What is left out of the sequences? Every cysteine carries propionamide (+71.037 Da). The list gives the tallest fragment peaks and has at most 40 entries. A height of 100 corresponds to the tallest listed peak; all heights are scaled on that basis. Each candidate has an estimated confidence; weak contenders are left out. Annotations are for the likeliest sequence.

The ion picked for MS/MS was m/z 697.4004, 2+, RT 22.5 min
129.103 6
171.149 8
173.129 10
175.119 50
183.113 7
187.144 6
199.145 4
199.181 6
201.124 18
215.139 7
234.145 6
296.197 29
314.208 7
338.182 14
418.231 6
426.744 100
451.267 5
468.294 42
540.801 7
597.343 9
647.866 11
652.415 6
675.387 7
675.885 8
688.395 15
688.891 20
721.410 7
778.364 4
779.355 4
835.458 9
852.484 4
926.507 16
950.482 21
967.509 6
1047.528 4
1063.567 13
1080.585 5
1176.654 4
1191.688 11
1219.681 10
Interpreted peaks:
y1	175.12
y4	468.29
y8	852.48
y8^2	426.74
y9	967.51
y10	1080.59
y10^2	540.80
y11^2	597.34
y12^2	647.87
b2	201.12
b3	314.21
b9	926.51
b12	1219.68
y4-NH3	451.27
y7-NH3	721.41
y8-NH3	835.46
y8-NH3^2	418.23
y9-NH3	950.48
y10-NH3	1063.57
y11-NH3	1176.65
b2-H2O	183.11
b3-H2O	296.20
a2	173.13
a12	1191.69
precursor-H2O^2	688.40
precursor-NH3^2	688.89
int TI-CO	187.14
int TI	215.14
Peptide: VTIIDNGGRPPVR (prob. 99%)
PTMs: none
Error: +1.8 ppm
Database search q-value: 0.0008
Neutral mass: 1392.786 Da
Residues the ladder does not order: N6-R9, P10-V12

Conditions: Proteins were subjected to digestion with trypsin. Mass spectrometer used: Q Exactive.